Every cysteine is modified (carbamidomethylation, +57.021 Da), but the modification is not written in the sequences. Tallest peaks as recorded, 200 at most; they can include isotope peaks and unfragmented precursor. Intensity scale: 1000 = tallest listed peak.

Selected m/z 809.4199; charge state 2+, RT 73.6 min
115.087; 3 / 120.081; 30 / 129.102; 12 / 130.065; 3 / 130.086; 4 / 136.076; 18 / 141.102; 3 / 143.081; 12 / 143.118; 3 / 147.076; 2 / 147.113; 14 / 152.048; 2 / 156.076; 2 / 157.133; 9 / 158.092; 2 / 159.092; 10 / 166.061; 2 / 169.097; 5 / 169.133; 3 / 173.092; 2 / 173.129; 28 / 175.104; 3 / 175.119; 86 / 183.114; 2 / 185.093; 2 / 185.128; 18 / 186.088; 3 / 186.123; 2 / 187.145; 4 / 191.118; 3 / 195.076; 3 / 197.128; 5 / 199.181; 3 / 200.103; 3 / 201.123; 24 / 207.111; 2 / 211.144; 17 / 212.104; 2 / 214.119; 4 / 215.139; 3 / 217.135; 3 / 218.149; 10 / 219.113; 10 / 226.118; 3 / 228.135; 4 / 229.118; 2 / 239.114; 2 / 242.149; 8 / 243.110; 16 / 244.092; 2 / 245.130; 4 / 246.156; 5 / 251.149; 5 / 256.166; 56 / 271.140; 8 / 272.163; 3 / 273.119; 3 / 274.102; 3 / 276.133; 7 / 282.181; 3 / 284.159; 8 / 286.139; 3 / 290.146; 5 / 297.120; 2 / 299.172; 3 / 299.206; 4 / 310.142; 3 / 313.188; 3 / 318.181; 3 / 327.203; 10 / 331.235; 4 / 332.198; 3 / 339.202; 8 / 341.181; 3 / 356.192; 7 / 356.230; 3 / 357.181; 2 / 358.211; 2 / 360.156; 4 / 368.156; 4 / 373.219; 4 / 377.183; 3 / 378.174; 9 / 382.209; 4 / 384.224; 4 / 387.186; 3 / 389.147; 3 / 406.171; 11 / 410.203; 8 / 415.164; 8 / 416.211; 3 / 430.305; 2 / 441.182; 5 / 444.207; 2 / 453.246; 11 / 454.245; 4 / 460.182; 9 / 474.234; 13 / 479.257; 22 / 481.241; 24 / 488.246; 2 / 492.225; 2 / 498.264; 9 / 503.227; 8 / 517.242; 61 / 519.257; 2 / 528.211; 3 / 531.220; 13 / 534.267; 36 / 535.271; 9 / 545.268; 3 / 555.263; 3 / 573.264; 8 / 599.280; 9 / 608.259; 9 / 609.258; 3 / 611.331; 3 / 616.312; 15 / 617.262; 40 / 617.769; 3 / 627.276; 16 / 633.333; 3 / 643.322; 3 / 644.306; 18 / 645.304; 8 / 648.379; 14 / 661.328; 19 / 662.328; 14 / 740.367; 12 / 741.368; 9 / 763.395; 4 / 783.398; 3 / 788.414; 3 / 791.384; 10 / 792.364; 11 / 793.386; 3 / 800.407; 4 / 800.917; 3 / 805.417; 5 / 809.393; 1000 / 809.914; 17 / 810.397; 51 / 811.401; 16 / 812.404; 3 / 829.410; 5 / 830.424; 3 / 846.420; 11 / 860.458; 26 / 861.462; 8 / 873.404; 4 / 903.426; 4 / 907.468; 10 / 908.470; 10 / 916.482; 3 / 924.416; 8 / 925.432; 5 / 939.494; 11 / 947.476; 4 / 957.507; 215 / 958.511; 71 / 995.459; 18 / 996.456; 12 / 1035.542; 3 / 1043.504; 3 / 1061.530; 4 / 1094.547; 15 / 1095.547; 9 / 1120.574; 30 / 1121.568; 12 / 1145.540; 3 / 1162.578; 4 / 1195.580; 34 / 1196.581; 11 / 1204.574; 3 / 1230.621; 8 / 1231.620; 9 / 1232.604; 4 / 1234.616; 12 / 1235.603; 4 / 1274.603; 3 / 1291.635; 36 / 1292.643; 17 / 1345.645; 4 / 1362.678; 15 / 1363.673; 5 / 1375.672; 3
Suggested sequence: AALAGNYPPDMSVLAK
Est. probability: 99%
Other possibilities: none close
Monoisotopic mass: 1616.8232 Da
Error: +1.2 ppm
Explained intensity: 31%
Bond coverage: 13 of 15
Stretches of unproven order: M11-S12
Ions assigned: 957.507 -> y9, 958.511 -> y9 isotope, 256.166 -> b3, 1291.635 -> y12, 1120.574 -> y10, 860.458 -> y8, 481.241 -> b6-NH3, 201.123 -> y2-NH3, 479.257 -> y9++, 661.328 -> b7, 185.128 -> internal AL, 136.076 -> imm(Y), 644.306 -> b7-NH3, 1292.643 -> y12 isotope, 243.110 -> internal AGN, 627.276 -> internal PPDMSV, 1362.678 -> y13, 662.328 -> b7 isotope, 147.113 -> y1, 648.379 -> y6, 129.102 -> y1-H2O, 1121.568 -> y10 isotope, 1234.616 -> y11, 143.081 -> b2, 740.367 -> b8-H2O, 406.171 -> internal AGNY, 939.494 -> y9-H2O, 218.149 -> y2, 327.203 -> b4, 741.368 -> b8-H2O isotope, 498.264 -> b6, 157.133 -> internal AL-CO, 242.149 -> internal LAG, 645.304 -> b7-NH3 isotope, 861.462 -> y8 isotope, 356.192 -> internal LAGN, 1363.673 -> y13 isotope, 441.182 -> internal PPDM, 331.235 -> y3, 800.407 -> precursor-H2O++, 130.086 -> y1-NH3, 299.206 -> a4, 384.224 -> b5, 763.395 -> y7, 1345.645 -> y13-NH3, 356.230 -> a5, 633.333 -> a7, 643.322 -> b7-H2O, 1274.603 -> y12-NH3, 115.087 -> a2, 528.211 -> internal PPDMS, 310.142 -> internal PPD, 313.188 -> internal ALAG, 430.305 -> y4

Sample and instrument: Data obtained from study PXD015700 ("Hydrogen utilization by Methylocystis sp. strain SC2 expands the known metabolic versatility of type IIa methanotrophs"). The sample was prepared from Methylocystis hydrogenophila. The study tests whether the type IIa methanotroph Methylocystis sp. strain SC2 can use hydrogen together with methane to raise biomass and protein yield. Cultures were grown at different CH4/O2 ratios with or without added H2, and their proteomes were compared by label-free proteomics. Sample details: strain: SC2; material: cells. Enzyme: trypsin. MS/MS acquired on Q Exactive.